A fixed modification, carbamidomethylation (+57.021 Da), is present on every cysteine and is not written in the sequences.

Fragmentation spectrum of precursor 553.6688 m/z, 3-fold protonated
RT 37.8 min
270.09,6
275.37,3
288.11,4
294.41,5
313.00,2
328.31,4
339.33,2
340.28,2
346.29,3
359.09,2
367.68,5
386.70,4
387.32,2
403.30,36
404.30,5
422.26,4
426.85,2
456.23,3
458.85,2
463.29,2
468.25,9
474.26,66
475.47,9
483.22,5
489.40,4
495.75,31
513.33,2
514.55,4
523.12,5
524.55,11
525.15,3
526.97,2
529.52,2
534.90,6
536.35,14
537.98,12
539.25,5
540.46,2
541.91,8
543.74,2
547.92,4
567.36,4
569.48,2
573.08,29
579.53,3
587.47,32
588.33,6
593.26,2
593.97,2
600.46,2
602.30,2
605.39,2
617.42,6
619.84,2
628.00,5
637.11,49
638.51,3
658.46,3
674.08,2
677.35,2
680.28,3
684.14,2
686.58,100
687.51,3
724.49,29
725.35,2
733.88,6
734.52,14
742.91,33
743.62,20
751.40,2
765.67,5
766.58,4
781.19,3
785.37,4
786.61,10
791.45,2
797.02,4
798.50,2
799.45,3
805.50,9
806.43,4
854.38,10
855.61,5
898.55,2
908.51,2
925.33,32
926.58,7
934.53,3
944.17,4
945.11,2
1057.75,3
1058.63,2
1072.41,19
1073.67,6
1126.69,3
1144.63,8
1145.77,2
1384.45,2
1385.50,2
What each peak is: 346.29 = y3 | 474.26 = y5 | 587.47 = y6 | 734.52 = y7 | 805.50 = y8 | 934.53 = y9 | 468.25 = y9^2 | 524.55 = y10^2 | 1144.63 = y11 | 573.08 = y11^2 | 637.11 = y12^2 | 686.58 = y13^2 | 742.91 = y14^2 | 495.75 = y14^3 | 786.61 = y15^2 | 288.11 = b3 | 387.32 = b4 | 854.38 = b8 | 925.33 = b9 | 1072.41 = b10 | 270.09 = b3-H2O | 403.30 = y4 or y8^2 | 588.33 = y6 iso1 | 806.43 = y8 iso1 | 1145.77 = y11 iso1
Interpretation: SSIVKPLEAFLAGAKK
How sure: 0.99
Formula: C77H131N19O21; Monoisotopic mass: 1657.9767 Da; Error: +4.7 ppm; Intensity explained: 63%; Backbone bonds with an ion: 12 of 15; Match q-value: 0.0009; Order not shown by the fragments: A12-G13, A14-K16

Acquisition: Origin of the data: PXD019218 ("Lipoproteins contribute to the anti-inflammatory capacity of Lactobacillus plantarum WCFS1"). Source organism: Lactiplantibacillus plantarum WCFS1. Lactobacillus plantarum WCFS1 wild type and its lgt (prolipoprotein diacylglyceryl transferase) deletion mutant were compared by proteomics of culture supernatant proteins. The aim was to see how loss of lipoprotein acylation changes the secreted proteins, including release of lipoproteins. The peptides result from digestion with trypsin. How were the spectra acquired? On LTQ Orbitrap, using CID. Fragment tolerance: 0.5 m/z.